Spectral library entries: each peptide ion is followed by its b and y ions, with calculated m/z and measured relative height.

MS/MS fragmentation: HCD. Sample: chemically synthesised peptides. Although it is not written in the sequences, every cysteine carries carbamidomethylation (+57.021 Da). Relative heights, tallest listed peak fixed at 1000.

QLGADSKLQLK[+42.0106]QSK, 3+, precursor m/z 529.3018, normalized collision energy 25
147.113; 30 y1
234.145; 20 y2
242.150; 80 b2
362.203; 20 y3
507.819; 30 y8^2
532.309; 60 y4
551.335; 300 y9^2
608.848; 630 y10^2
644.367; 120 y11^2
645.393; 100 y5
672.878; 1000 y12^2
729.420; 90 y13^2
773.452; 50 y6
886.536; 60 y7

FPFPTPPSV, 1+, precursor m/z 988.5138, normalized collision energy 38
205.118; 60 y2
245.128; 330 b2
302.171; 400 y3
392.197; 60 b3
399.224; 1000 y4
489.250; 20 b4
500.271; 20 y5
597.324; 10 y6

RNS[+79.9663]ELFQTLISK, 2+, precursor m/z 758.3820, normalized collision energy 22
147.113; 170 y1
234.145; 1000 y2
271.151; 310 b2
347.229; 420 y3
438.150; 250 b3
460.313; 190 y4
585.271; 190 b9^2
641.813; 270 b10^2
680.276; 380 b5
836.488; 300 y7
949.572; 200 y8
955.403; 230 b7
1078.614; 320 y9
1169.535; 270 b9
1245.613; 330 y10
1282.619; 740 b10

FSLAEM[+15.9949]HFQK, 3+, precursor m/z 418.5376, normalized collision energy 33
147.113; 609 y1
235.108; 489 b2
275.171; 293 y2
280.153; 54 y4^2
348.192; 33 b3
353.671; 217 y5^2
418.192; 185 y6^2
419.229; 33 b4
422.240; 630 y3
453.711; 935 y7^2
510.253; 380 y8^2
553.769; 207 y9^2
559.299; 641 y4
706.334; 478 y5
832.366; 65 b7
835.377; 478 y6
906.414; 1000 y7
979.434; 11 b8

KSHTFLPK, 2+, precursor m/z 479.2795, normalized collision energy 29
147.113; 330 y1
216.134; 106 b2
244.166; 1000 y2
301.158; 21 b5^2
353.193; 64 b3
357.250; 96 y3
357.700; 96 b6^2
371.716; 287 y6^2
406.227; 106 b7^2
415.232; 192 y7^2
504.318; 64 y4
601.309; 64 b5
605.366; 170 y5
714.393; 468 b6
742.425; 245 y6
811.446; 74 b7
829.457; 479 y7

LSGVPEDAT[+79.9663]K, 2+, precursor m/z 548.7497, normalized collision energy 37
147.113; 160 y1
201.123; 560 b2
258.145; 570 b3
328.127; 50 y2
357.213; 110 b4
370.647; 40 y6^2
399.164; 70 y3
740.286; 1000 y6
896.376; 150 y8
983.408; 140 y9

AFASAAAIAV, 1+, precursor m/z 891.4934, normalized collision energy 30
189.123; 60 y2
219.113; 120 b2
290.150; 220 b3
377.182; 140 b4
448.219; 380 b5
519.256; 1000 b6
590.293; 1000 b7
703.377; 180 b8
774.414; 50 b9

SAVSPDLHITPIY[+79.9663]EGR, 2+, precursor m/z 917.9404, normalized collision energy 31
159.076; 120 b2
175.119; 120 y1
232.140; 270 y2
258.145; 210 b3
345.177; 200 b4
361.183; 70 y3
442.230; 20 b5
557.257; 50 b6
583.274; 170 y9^2
604.213; 110 y4
639.816; 120 y10^2
670.341; 80 b7
697.329; 70 y11^2
745.856; 540 y12^2
789.372; 410 y13^2
807.400; 330 b8
814.349; 910 y6
838.906; 100 y14^2
874.424; 30 y15^2
915.397; 1000 y7
920.484; 230 b9
1021.531; 170 b10
1028.481; 620 y8
1165.540; 420 y9
1231.668; 20 b12
1278.624; 130 y10
1490.704; 170 y12

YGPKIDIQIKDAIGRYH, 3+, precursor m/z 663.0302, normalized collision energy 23
532.263; 250 y4
636.353; 250 b11^2
657.370; 1000 y11^2
831.411; 500 y7

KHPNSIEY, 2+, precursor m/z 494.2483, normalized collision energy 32
182.081; 1000 y1
266.161; 400 b2
282.648; 60 b5^2
311.124; 60 y2
403.711; 70 b7^2
564.289; 330 b5
677.373; 430 b6
806.416; 260 b7

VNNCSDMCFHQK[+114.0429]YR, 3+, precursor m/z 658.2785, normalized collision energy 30
175.119; 110 y1
214.119; 330 b2
328.162; 90 b3
338.182; 120 y2
423.222; 50 y5^2
496.757; 60 y6^2
576.772; 160 y7^2
580.320; 170 y3
642.292; 450 y8^2
699.806; 340 y9^2
708.379; 320 y4
743.322; 1000 y10^2
823.337; 630 y11^2
845.438; 290 y5
880.359; 860 y12^2
937.380; 380 y13^2
992.506; 170 y6
1152.537; 150 y7
1283.577; 60 y8

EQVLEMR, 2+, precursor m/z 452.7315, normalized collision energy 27
175.119; 110 y1
258.108; 190 b2
274.647; 40 y4^2
306.159; 470 y2
324.181; 60 y5^2
357.177; 30 b3
388.210; 10 y6^2
435.202; 670 y3
548.286; 1000 y4
647.354; 840 y5
775.413; 10 y6

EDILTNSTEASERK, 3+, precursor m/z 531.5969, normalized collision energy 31
147.113; 110 y1
245.077; 180 b2
303.214; 40 y2
358.161; 50 b3
454.228; 150 y8^2
511.249; 300 y9^2
519.289; 110 y4
561.773; 1000 y10^2
590.326; 170 y5
618.315; 660 y11^2
674.857; 120 y12^2
719.368; 170 y6
732.370; 80 y13^2
820.416; 150 y7
907.448; 200 y8
1021.491; 70 y9
1122.539; 60 y10

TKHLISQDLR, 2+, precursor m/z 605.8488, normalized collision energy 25
175.119; 20 y1
230.150; 180 b2
288.203; 460 y2
367.209; 80 b3
403.230; 20 y3
480.293; 160 b4
491.277; 1000 y8^2
531.289; 20 y4
555.325; 50 y9^2
593.377; 130 b5
618.321; 240 y5
680.409; 10 b6
731.405; 270 y6
808.468; 20 b7
844.489; 280 y7
923.495; 320 b8
981.548; 290 y8